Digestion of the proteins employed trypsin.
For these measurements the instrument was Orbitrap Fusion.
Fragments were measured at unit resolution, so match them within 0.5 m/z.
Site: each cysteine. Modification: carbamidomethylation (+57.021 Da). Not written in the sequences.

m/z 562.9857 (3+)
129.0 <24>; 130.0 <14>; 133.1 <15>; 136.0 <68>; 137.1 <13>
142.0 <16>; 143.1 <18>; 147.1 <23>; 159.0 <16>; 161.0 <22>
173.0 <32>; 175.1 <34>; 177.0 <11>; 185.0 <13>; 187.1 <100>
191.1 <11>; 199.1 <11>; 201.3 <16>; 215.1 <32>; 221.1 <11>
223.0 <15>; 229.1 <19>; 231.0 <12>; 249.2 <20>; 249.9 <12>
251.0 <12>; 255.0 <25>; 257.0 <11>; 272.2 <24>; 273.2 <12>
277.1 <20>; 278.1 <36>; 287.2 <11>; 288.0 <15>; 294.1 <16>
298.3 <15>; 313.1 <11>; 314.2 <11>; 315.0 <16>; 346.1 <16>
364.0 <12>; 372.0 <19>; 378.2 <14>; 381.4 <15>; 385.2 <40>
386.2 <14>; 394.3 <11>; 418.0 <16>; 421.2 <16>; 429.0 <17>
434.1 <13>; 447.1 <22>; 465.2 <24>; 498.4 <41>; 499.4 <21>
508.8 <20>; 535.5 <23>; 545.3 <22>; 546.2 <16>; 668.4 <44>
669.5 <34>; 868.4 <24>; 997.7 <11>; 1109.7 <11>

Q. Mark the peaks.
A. 175.1 y1 +R, 272.2 y2 +P, 385.2 y3 +L, 498.4 y4 +L, 668.4 y6 +GI, 1109.7 y10, 215.1 b2 +DV, 378.2 b3 +Y, 465.2 b4 +S, 447.1 b4-H2O, 187.1 a2, 136.0 immonium Y, 386.2 y3 iso1

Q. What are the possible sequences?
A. DVYSILQAEGILLPR, very high, 99%